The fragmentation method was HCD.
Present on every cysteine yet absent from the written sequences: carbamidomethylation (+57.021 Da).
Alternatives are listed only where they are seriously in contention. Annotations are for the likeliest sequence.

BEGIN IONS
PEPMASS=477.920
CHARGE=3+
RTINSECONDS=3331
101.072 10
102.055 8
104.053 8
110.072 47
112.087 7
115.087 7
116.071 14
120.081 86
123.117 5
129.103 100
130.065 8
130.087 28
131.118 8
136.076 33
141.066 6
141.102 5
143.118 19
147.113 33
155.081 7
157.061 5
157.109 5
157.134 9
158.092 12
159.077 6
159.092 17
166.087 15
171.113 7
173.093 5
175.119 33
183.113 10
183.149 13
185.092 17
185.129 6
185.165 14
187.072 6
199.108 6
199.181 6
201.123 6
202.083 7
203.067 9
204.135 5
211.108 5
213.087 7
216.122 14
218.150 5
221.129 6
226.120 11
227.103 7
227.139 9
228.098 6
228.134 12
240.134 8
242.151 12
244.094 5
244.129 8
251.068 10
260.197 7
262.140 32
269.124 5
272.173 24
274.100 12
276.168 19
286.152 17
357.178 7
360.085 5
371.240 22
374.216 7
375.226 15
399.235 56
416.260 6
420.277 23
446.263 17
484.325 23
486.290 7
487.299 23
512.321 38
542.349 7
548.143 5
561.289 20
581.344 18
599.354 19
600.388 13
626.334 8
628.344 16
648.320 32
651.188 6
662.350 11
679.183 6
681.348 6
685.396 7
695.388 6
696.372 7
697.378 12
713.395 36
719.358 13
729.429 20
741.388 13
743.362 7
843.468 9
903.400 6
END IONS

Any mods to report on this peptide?
No.

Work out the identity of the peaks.
y_1 +K 147.11
y_2 +D 262.14
y_3 +L 375.23
y_4 +A 446.26
y_5 +D 561.29
y_6 +S 648.32
y_7 +A 719.36
b_2 +RE 286.15
b_3 +L 399.24
b_4 +I 512.32
b_5 +S 599.35
b_6 +N 713.40
y_1-H2O 129.10
y_1-NH3 130.09
y_2-H2O 244.13
y_9-NH3 903.40
b_2-NH3 269.12
b_5-H2O 581.34
b_6-H2O 695.39
b_6-NH3 696.37
a_3 371.24
a_4 484.33
a_6 685.40
Imm-E 102.06
Imm-R-NH3 112.09

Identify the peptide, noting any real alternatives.
RELISNASDALDK, confident, 99%

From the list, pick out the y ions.
y1, y2, y3, y4, y5, y6 and y7.

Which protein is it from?
Endoplasmin (HSP90B1, P14625), residues 102 to 114; it is shared, with other genes numbering 1.

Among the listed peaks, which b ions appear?
b2, b3, b4, b5 and b6.

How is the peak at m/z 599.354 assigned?
m/z 599.354, ion b_5, the first 5 residues (RELIS), charge 1+.